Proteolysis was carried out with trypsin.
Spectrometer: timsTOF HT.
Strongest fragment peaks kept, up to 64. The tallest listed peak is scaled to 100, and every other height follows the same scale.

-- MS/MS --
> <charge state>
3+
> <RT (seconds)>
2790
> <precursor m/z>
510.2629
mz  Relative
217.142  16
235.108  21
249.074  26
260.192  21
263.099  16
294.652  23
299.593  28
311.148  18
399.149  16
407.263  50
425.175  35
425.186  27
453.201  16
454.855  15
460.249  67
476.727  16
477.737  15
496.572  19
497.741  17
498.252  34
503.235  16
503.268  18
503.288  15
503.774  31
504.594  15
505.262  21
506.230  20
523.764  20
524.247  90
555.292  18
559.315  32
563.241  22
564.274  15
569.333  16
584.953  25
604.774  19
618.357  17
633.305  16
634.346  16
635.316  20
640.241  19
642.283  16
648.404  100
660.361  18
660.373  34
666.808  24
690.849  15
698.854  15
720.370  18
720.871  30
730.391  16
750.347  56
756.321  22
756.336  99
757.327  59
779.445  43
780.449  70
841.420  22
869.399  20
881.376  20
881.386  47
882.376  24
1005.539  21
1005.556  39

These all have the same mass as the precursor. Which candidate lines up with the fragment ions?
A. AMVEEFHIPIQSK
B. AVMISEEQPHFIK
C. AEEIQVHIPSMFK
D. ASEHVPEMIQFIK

(D)

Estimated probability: 99%
Assigned peaks: 648.404 y5+, 524.247 b5+, 750.347 b7+, 407.263 y3+, 881.386 b8+, 779.445 y6+, 425.175 b4+, 720.871 y12-NH3++, 260.192 y2+, 1005.539 y8+, 506.230 b5-H2O+, 311.148 b6++, 503.268 y8++, 720.370 y12-H2O++, 497.741 b9++, 504.594 parent-NH3+++